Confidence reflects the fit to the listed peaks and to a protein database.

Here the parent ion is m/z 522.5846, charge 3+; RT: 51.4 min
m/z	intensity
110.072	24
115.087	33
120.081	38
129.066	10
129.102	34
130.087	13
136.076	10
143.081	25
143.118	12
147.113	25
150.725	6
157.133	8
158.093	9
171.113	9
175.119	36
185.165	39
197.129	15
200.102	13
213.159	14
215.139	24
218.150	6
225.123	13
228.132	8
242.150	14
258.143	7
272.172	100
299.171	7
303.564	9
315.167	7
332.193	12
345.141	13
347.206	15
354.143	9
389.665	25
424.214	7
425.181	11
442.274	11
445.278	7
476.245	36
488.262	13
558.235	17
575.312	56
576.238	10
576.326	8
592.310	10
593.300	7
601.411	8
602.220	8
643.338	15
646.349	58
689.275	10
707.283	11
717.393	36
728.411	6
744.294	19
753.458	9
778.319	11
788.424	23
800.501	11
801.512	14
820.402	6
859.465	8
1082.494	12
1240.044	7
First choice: C[Propionamide]SGVASMAAAAVETAR
Certainty: confident
Monoisotopic mass: 1564.7338 Da
Matched intensity: 33%
Bonds covered: 9 of 15
Protein: Nicotinate-nucleotide pyrophosphorylase [carboxylating] (QPRT, Q3T063)
Residues: 111-126
Observed mass: 1564.732 Da
What each peak is: y1 = 175.119, y3 = 347.206, y4 = 476.245, y5 = 575.312, y6 = 646.349, y7 = 717.393, y8 = 788.424, y9 = 859.465, b6 = 576.238, b7 = 707.283, b8 = 778.319, y1-NH3 = 158.093, y6-NH3^2 = 315.167, b6-H2O = 558.235, b7-H2O = 689.275, int GVA = 228.132, int AAV = 242.150, int VAS = 258.143

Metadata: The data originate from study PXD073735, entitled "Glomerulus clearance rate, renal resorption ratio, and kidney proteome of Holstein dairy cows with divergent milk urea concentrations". Sample organism: Bos taurus. Experimental condition: strain: German Holstein; material: kidney cortex and medulla; medium: total mixed ration, 15% crude protein. The protease here was trypsin. Spectrometer: Q Exactive HF.